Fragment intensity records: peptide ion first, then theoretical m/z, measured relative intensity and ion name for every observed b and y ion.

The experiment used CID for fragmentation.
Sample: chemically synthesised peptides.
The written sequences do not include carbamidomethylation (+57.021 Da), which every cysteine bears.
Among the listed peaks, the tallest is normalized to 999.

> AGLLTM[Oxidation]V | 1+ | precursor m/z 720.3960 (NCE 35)
242.150 20 b3
265.122 130 y2
355.234 40 b4
366.169 539 y3
456.282 280 b5
479.253 260 y4
592.337 160 y5
603.317 999 b6
649.359 30 y6

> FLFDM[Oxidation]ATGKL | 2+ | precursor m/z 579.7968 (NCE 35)
260.197 50 y2
261.160 310 b2
317.218 120 y3
376.186 10 y7²⁺
408.228 60 b3
418.266 110 y4
449.721 190 y8²⁺
489.303 70 y5
506.263 20 y9²⁺
514.250 340 b9²⁺
523.255 150 b4
636.339 110 y6
670.291 60 b5
741.328 140 b6
751.365 230 y7
842.375 190 b7
898.434 999 y8
899.397 460 b8
1011.518 20 y9
1027.492 80 b9

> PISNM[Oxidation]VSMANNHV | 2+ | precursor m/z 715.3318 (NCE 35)
211.144 48 b2
255.145 48 y2
298.176 79 b3
343.158 48 y6²⁺
369.188 63 y3
386.674 48 y7²⁺
412.219 111 b4
483.231 444 y4
554.268 380 y5
559.254 159 b5
566.747 48 y10²⁺
610.263 159 y11²⁺
656.792 999 b12²⁺
658.323 317 b6
666.805 666 y12²⁺
685.309 523 y6
745.355 63 b7
772.341 919 y7
871.409 380 y8
876.395 95 b8
947.432 79 b9
1018.444 111 y9
1061.475 48 b10
1132.487 143 y10
1175.518 111 b11
1219.519 523 y11

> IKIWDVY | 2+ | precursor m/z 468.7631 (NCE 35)
182.081 529 y1
242.186 160 b2
281.150 60 y2
355.270 150 b3
378.226 130 b6²⁺
396.177 110 y3
412.221 30 y6²⁺
541.350 240 b4
582.256 70 y4
656.377 80 b5
695.340 240 y5
755.445 999 b6
823.435 40 y6

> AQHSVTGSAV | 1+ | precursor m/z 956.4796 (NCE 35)
276.155 10 y3
337.162 62 b3
424.194 114 b4
434.225 10 y5
523.262 250 b5
620.325 31 y7
624.310 239 b6
681.331 219 b7
757.384 541 y8
768.363 479 b8
839.401 999 b9
885.442 10 y9

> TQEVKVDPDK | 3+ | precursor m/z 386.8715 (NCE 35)
131.574 30 y2²⁺
147.113 120 y1
230.114 450 b2
237.613 20 y4²⁺
262.140 30 y2
287.148 60 y5²⁺
293.663 30 b5²⁺
343.198 140 b6²⁺
351.195 160 y6²⁺
359.156 999 b3
400.711 669 b7²⁺
449.237 30 b8²⁺
458.225 210 b4
465.251 759 y8²⁺
474.219 90 y4
506.751 130 b9²⁺
529.280 360 y9²⁺
573.288 100 y5
586.320 30 b5
701.383 30 y6
800.415 20 b7

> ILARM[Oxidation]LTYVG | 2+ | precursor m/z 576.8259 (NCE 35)
175.108 20 y2
338.171 30 y3
439.219 30 y4
454.314 20 b4
489.776 380 b8²⁺
520.284 20 y9²⁺
539.310 999 b9²⁺
552.303 20 y5
714.433 60 b6
815.481 110 b7
926.476 40 y8
978.544 260 b8